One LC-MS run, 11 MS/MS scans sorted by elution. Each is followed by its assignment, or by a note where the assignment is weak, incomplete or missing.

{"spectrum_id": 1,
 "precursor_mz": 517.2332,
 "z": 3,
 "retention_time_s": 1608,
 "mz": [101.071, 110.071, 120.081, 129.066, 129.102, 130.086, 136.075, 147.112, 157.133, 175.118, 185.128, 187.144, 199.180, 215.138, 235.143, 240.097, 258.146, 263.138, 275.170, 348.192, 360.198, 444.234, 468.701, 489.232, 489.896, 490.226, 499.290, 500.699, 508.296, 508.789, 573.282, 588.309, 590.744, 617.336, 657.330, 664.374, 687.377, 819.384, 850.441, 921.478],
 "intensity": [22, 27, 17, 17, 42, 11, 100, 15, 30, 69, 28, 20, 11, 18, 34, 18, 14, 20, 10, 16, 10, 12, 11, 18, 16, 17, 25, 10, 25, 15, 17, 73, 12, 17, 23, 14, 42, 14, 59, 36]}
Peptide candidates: {"QQLYQDHEWM[+15.9949]R": 0.60, "something else": 0.40}
Identified fragments: 136.075: imm(Y), 175.118: y1, 110.071: imm(H), 101.071: a1, 240.097: b2-NH3, 490.226: y3-H2O, 573.282: y4-CH4SO, 444.234: y3-CH4SO, 590.744: y8++, 500.699: y7-NH3++

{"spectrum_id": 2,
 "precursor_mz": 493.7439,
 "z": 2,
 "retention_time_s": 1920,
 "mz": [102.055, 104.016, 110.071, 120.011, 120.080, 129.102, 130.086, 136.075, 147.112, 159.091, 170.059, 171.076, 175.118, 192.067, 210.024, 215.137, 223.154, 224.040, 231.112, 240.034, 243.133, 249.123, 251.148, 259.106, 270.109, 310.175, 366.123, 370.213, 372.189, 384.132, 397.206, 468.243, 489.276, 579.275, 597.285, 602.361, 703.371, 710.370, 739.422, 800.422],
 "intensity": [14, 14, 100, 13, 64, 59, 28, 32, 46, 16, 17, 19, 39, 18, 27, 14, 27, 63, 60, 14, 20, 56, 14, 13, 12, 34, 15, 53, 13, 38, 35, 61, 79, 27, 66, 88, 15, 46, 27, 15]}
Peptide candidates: {"EFLEASYK": 0.99}
Calculated mass: 985.4757 Da; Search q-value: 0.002
Identified fragments: 597.285: y5, 120.080: imm(F), 468.243: y4, 129.102: y1-H2O, 249.123: a2, 710.370: y6, 147.112: y1, 397.206: y3, 310.175: y2, 136.075: imm(Y), 130.086: y1-NH3, 579.275: y5-H2O, 102.055: a1, 259.106: b2-H2O, 372.189: b3-H2O

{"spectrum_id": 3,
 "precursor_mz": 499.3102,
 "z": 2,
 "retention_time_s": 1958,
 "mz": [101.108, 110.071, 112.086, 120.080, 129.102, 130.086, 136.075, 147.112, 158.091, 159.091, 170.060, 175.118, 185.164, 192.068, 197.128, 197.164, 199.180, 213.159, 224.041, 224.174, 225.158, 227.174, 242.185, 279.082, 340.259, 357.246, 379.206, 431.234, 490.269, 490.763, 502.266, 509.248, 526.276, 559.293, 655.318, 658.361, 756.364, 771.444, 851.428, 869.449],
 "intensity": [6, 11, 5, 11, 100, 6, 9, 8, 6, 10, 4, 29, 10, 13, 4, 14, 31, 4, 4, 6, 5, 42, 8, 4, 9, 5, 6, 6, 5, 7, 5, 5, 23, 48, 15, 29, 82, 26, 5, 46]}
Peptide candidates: {"ILLVGAGGAAR": 0.99}
Calculated mass: 996.6080 Da; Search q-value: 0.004
Identified fragments: 559.293: y7, 227.174: b2, 199.180: a2, 175.118: y1, 658.361: y8, 771.444: y9, 340.259: b3, 431.234: y5, 158.091: y1-NH3, 502.266: y6, 112.086: imm(R-NH3)
Probably co-isolated: KLTEFGFR, charge 2, m/z 499.27; its peaks: 242.185: b2, 379.206: y3, 526.276: y4, 655.318: y5, 756.364: y6, 869.449: y7

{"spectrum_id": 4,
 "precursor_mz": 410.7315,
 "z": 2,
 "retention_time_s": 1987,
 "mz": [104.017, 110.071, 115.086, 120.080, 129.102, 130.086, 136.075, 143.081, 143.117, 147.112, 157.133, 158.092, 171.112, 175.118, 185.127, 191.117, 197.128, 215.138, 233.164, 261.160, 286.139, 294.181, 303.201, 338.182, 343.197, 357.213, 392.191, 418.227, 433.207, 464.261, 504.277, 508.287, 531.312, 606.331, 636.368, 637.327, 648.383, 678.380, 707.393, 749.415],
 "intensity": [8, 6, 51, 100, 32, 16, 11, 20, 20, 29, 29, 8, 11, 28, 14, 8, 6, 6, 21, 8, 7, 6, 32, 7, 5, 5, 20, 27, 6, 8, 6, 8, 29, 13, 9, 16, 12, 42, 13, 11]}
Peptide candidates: {"AAFLDGVK": 0.99}
Calculated mass: 819.4491 Da; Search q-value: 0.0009
Identified fragments: 120.080: imm(F), 115.086: a2, 678.380: y6, 303.201: y3, 129.102: y1-H2O, 147.112: y1, 531.312: y5, 418.227: y4, 233.164: int. FL-CO, 143.081: b2, 130.086: y1-NH3, 749.415: y7, 261.160: int. FL, 286.139: int. LDG, 433.207: int. FLDG

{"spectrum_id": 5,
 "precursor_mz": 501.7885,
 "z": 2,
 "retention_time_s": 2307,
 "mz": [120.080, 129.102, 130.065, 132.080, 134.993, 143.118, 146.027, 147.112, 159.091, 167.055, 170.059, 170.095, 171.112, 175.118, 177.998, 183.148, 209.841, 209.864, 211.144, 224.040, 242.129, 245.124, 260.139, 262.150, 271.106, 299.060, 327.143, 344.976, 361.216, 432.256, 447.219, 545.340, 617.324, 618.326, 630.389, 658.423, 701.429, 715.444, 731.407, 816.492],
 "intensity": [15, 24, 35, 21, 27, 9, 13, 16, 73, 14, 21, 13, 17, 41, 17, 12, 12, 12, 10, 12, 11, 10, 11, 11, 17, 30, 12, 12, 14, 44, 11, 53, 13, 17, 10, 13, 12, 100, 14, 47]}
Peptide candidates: {"WTGIIAVSR": 0.99}
Calculated mass: 1001.5658 Da; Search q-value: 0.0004
Identified fragments: 715.444: y7, 159.091: imm(W), 545.340: y5, 816.492: y8, 432.256: y4, 175.118: y1, 171.112: int. GI, 361.216: y3, 658.423: y6, 327.143: b3-H2O, 260.139: a2, 262.150: y2, 245.124: y2-NH3, 143.118: int. GI-CO

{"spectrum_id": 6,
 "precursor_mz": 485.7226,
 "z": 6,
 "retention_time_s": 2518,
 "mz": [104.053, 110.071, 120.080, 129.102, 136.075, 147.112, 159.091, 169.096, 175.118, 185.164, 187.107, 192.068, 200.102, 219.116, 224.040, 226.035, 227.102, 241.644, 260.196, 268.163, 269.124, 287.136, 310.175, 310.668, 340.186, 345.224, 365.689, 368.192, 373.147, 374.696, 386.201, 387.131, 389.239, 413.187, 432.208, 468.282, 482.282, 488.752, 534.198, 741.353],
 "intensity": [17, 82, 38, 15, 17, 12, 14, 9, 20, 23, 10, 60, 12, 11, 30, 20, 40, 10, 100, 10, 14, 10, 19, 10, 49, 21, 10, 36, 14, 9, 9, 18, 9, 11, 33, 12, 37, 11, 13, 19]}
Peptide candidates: {"MVDFHGWMM[+15.9949]PLHYGSQIDEHHAVR": 0.30, "MVDFHGWM[+15.9949]MPLHYGSQIDEHHAVR": 0.25, "M[+15.9949]VDFHGWMMPLHYGSQLDEHHAVR": 0.25, "M[+15.9949]VDFHGWMMPLHYGSQIDEHHAVR": 0.10}
Identified fragments, taking the likeliest candidate: 110.071: imm(H), 120.080: imm(F), 482.282: y4, 432.208: y7++, 345.224: y3, 175.118: y1, 310.175: y5++, 136.075: imm(Y), 104.053: imm(M), 159.091: imm(W), 488.752: y8++, 365.689: y6-H2O++, 241.644: y4++, 386.201: int. GSQI, 374.696: y6++

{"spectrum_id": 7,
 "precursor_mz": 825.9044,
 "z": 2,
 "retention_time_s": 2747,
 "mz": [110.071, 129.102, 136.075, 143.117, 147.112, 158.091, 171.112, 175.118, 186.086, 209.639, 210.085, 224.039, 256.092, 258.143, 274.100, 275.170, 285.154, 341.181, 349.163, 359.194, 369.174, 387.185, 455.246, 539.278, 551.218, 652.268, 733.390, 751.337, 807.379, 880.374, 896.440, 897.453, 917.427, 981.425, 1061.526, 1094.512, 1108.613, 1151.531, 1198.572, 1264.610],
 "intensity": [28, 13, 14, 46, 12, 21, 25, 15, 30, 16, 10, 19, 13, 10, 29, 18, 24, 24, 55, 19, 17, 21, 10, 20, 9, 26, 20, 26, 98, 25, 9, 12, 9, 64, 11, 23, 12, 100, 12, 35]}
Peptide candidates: {"ESGLLGLTEVTSDC[+71.0371]R": 0.90}
Identified fragments: 1151.531: y10, 981.425: y8, 349.163: y2, 143.117: int. GL-CO, 1264.610: y11, 274.100: b3, 652.268: y5, 751.337: y6, 880.374: y7, 171.112: int. GL, 1094.512: y9, 158.091: y1-NH3, 387.185: b4, 539.278: b6-H2O, 369.174: b4-H2O, 175.118: y1, 256.092: b3-H2O, 258.143: int. SGL, 551.218: y4

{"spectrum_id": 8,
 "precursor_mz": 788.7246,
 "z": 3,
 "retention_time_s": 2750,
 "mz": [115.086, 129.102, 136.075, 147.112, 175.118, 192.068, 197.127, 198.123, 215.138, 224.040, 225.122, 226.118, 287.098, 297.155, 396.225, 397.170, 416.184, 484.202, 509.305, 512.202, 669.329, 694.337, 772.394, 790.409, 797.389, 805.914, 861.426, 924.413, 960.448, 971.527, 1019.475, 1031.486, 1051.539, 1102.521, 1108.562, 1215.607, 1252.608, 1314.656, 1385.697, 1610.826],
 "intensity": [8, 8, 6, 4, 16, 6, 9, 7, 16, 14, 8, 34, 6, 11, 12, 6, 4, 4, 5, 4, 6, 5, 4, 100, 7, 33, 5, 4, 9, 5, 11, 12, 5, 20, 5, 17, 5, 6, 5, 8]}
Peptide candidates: {"ELGDNPQPQAVIAAYQHEIDR": 0.99}
Calculated mass: 2363.1506 Da; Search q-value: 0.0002
Identified fragments: 805.914: y14++, 1102.521: y9, 1215.607: y10, 215.138: a2, 175.118: y1, 1031.486: y8, 396.225: int. PQAV, 297.155: int. PQA, 960.448: y7, 225.122: b2-H2O, 1610.826: y14, 797.389: y6, 136.075: imm(Y), 287.098: int. GDN, 669.329: y5, 397.170: b4-H2O, 861.426: y15-NH3++, 509.305: int. PQAVI, 512.202: b5-NH3

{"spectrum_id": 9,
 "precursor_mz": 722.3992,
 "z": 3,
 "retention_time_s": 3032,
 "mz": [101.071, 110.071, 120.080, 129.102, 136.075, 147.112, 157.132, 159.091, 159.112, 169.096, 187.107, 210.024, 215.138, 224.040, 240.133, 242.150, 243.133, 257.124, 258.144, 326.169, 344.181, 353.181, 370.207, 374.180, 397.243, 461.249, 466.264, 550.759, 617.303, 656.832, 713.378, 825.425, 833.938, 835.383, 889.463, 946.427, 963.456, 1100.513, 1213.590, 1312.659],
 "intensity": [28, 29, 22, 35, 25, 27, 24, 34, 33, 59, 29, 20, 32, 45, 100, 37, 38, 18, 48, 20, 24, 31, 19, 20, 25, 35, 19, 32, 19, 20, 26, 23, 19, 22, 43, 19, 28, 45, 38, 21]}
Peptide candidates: {"VSALQQLLVIHQATSDWQK": 0.90}
Calculated mass: 2164.1641 Da; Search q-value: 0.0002
Identified fragments: 240.133: b3-H2O, 169.096: b2-H2O, 258.144: b3, 1100.513: y9, 889.463: y15-NH3++, 1213.590: y10, 242.150: int. LQ, 129.102: y1-H2O, 461.249: y3, 159.091: imm(W), 159.112: a2, 550.759: y9++, 187.107: b2, 110.071: imm(H), 101.071: imm(Q), 963.456: y8, 147.112: y1, 713.378: y12++, 825.425: y14-NH3++, 835.383: y7, 1312.659: y11, 656.832: y11++, 833.938: y14++, 946.427: y8-NH3, 370.207: int. LQQ, 257.124: int. QQ

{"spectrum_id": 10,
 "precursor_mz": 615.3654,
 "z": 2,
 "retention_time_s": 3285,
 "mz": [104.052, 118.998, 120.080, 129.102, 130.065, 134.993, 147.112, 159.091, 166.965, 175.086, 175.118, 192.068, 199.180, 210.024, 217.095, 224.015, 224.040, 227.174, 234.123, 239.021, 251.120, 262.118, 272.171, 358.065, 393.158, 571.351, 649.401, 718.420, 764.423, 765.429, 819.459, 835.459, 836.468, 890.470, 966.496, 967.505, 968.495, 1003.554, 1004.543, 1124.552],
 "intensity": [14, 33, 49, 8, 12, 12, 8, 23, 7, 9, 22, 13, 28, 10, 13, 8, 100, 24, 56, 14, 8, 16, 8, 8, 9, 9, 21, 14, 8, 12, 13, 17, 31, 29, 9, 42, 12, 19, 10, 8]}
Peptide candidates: {"LLIGDFSLVPR": 0.99}
Calculated mass: 1228.7180 Da; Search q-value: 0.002
Identified fragments: 120.080: imm(F), 890.470: y8, 199.180: a2, 227.174: b2, 175.118: y1, 1003.554: y9, 718.420: y6, 571.351: y5, 272.171: y2
Probably co-isolated: NFMADFITIR, charge 2, m/z 614.31; its peaks: 262.118: b2, 393.158: b3, 649.401: y5, 764.423: y6, 835.459: y7

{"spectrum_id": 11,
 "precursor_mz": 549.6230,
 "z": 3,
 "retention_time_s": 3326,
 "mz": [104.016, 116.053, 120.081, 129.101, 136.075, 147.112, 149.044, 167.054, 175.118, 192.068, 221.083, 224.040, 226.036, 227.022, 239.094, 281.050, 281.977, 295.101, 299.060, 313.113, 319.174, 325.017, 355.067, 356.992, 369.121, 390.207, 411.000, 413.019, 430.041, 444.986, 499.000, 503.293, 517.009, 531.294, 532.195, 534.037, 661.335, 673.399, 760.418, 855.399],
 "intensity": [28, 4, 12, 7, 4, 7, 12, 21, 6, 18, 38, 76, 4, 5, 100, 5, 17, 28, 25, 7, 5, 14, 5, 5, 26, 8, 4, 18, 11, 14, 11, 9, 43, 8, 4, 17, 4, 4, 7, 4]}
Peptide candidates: {"GNASEIMALSGLLASGR": 0.90}
Calculated mass: 1645.8458 Da; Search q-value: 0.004
Identified fragments: 503.293: y5, 390.207: y4, 313.113: b4-NH3, 760.418: y8, 175.118: y1, 319.174: y3, 673.399: y7

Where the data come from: Proteins were proteolysed with trypsin. MS/MS acquired on Q Exactive HF.